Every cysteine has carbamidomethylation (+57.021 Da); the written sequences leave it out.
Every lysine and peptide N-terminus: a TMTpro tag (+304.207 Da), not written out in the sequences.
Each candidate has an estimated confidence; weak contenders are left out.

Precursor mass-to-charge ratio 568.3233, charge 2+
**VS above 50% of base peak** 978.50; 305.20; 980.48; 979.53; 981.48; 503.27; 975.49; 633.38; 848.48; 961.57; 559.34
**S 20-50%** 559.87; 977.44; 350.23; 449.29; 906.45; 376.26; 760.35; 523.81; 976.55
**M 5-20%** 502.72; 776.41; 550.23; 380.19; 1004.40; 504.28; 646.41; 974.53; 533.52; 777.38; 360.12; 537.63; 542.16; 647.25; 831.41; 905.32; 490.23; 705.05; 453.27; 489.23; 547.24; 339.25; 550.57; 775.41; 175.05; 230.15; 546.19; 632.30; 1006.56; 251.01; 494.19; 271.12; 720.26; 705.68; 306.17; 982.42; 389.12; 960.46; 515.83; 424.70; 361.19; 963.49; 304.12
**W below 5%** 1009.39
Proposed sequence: AQESGAIR
Conf.: 99%
Mods: only the fixed ones | Calculated monoisotopic mass: 1134.6318 Da | Bonds covered: 6 of 7 | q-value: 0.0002 | Species: Streptomyces formicae | Neutral mass: 1134.632 Da
Fragment matches: 503.27 -> y5, 633.38 -> b3, 848.48 -> b6, 961.57 -> b7, 559.34 -> prec-H2O^2, 376.26 -> b1, 760.35 -> y7, 831.41 -> b6-NH3, 175.05 -> y1, 632.30 -> y6, 271.12 -> y2-NH3, 720.26 -> b4

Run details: The sample under study is from Streptomyces formicae. Conditions of this sample: material: whole-cell biomass; medium: SFM agar; time: 5 days growth. Digested with trypsin. Acquired on Orbitrap Eclipse with CID. Fragment m/z values are accurate only to about 0.5.